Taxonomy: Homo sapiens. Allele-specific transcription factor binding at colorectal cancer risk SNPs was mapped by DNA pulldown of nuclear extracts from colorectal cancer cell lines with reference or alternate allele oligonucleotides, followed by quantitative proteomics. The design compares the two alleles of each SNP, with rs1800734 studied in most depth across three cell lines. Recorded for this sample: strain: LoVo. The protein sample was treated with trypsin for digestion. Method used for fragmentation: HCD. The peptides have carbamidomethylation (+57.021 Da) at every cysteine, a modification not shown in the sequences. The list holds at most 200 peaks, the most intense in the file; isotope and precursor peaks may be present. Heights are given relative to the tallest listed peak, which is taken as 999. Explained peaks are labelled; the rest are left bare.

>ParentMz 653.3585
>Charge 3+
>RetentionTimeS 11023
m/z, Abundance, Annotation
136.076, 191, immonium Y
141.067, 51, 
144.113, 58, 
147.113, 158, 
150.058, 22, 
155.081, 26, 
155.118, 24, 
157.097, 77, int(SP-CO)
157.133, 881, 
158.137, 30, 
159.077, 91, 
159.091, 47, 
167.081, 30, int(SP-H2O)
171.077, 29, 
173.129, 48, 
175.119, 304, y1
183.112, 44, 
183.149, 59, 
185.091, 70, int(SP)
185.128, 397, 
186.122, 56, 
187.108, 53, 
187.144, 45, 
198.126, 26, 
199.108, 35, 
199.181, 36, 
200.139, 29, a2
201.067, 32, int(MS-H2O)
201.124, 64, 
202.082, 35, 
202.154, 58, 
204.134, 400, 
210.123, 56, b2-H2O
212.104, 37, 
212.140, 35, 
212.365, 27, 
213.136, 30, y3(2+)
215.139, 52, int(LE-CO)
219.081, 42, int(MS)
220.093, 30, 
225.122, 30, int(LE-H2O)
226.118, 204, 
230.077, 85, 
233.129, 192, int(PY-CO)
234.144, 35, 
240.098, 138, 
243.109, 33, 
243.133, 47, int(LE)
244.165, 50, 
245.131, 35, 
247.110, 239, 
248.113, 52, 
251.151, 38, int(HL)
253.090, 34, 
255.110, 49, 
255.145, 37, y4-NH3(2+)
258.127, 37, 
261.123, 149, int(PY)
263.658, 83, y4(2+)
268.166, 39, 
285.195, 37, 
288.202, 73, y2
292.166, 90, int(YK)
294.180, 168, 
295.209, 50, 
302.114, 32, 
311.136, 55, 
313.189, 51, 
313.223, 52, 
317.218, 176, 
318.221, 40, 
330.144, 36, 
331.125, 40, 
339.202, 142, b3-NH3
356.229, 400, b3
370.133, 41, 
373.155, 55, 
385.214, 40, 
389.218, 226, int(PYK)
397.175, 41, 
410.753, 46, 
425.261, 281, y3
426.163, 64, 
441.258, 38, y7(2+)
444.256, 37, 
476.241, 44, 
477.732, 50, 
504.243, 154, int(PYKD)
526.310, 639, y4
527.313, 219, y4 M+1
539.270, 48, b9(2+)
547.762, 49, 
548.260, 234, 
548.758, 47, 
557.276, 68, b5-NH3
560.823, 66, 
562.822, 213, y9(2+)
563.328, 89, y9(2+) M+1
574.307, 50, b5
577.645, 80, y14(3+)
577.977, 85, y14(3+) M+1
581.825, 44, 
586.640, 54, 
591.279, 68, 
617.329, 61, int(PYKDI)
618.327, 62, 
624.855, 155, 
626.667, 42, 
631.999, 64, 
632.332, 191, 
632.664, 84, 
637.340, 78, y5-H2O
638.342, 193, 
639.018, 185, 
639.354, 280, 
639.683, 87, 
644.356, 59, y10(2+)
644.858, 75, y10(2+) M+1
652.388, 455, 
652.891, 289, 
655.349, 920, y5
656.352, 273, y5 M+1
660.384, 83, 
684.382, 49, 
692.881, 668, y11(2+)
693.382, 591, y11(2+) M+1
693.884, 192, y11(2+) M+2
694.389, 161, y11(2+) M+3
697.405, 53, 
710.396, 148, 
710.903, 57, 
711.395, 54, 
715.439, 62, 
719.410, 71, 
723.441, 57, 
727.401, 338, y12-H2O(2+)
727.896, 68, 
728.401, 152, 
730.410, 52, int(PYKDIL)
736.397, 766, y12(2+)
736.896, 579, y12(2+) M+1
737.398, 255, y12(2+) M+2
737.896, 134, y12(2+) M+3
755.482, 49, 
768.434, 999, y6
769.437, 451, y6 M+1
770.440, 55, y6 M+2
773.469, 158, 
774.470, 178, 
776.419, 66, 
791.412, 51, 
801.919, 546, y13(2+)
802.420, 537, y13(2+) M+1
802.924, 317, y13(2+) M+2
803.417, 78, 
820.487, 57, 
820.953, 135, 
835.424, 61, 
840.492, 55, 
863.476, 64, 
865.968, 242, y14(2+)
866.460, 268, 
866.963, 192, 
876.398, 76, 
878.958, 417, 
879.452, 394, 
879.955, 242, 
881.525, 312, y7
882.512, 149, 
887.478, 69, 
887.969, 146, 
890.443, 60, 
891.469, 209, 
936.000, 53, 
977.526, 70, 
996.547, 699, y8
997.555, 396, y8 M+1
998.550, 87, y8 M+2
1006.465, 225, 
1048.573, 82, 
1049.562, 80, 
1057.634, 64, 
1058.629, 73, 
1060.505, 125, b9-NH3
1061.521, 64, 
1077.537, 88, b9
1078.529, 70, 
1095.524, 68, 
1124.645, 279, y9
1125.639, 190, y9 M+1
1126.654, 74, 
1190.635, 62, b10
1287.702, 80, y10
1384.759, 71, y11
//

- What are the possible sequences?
  1. [Carbamyl]-ALKMSPYKDILETHLR [0.98]